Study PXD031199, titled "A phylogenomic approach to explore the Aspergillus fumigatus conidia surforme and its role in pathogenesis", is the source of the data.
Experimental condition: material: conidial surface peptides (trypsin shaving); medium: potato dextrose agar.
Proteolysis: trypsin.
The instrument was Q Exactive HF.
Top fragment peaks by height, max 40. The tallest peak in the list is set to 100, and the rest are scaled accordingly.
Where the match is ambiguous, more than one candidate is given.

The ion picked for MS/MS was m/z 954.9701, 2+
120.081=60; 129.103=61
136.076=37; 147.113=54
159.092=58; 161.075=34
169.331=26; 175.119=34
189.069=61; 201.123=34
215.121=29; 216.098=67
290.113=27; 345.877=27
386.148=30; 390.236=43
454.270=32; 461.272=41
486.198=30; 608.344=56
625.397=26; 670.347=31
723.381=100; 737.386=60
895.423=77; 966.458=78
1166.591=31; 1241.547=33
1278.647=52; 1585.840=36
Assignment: GMTNVQAEELVEFASGVK
Assignment confidence: high, 90%
Precursor mass error: -2.2 ppm
Observed mass: 1907.926 Da
Stretches of unproven order: G1-M2, N4-Q6, A7-V11, S15-V17
Peak assignments:
- F immonium, 120.081
- y1-H2O, 129.103
- y1, 147.113
- a2, 161.075
- b2, 189.069
- int. TN, 216.098
- b3, 290.113
- b4-H2O, 386.148
- y4, 390.236
- y5, 461.272
- b5-NH3, 486.198
- y6, 608.344
- y7, 737.386
- y12, 1278.647